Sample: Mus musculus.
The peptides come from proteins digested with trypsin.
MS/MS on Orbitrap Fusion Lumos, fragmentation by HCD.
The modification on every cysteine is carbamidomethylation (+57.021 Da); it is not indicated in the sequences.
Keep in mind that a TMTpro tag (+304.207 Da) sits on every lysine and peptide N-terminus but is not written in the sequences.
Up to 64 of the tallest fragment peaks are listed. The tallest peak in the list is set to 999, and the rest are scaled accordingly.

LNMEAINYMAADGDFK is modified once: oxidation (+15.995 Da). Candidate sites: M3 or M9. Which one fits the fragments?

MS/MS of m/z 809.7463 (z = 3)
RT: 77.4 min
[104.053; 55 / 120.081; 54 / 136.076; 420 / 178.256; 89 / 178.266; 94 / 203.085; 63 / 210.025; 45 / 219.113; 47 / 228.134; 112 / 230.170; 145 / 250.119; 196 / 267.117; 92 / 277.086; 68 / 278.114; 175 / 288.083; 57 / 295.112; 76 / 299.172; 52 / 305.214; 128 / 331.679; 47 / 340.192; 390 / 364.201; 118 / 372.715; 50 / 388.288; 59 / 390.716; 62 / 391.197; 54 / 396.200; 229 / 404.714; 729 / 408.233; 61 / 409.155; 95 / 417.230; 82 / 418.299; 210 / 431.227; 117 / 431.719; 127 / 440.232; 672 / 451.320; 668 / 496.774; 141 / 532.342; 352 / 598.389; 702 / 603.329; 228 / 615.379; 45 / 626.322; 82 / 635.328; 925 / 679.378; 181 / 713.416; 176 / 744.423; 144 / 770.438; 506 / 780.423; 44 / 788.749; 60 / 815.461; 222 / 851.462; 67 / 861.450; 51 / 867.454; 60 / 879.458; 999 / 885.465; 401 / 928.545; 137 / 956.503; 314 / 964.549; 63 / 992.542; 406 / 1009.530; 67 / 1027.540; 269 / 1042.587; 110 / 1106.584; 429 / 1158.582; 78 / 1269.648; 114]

Position of the modification: M3. Written out: LNM[Oxidation]EAINYMAADGDFK. The evidence from b5 at 879.458, b6 at 992.542 and b7 at 1106.584 fits M3 and not M9.

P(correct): 99%
Peak annotations: 104.053 imm. M, 120.081 imm. F, 136.076 imm. Y, 203.085 int(MA), 228.134 int(IN), 250.119 int(NY-CO), 267.117 int(YM-CO), 277.086 int(M[Oxidation]E), 278.114 int(NY), 288.083 int(DGD), 295.112 int(YM), 299.172 int(AIN), 305.214 cleaved tag, 391.197 int(INY), 409.155 int(NYM), 418.299 b1, 451.320 y1, 532.342 b2, 598.389 y2, 615.379 b3-CH4SO, 679.378 b3, 713.416 y3, 744.423 b4-CH4SO, 770.438 y4, 815.461 b5-CH4SO, 851.462 a5, 861.450 b5-H2O, 867.454 y5-H2O, 879.458 b5, 885.465 y5, 928.545 b6-CH4SO, 956.503 y6, 964.549 a6, 992.542 b6, 1009.530 y7-H2O, 1027.540 y7, 1042.587 b7-CH4SO, 1106.584 b7, 1158.582 y8, 1269.648 b8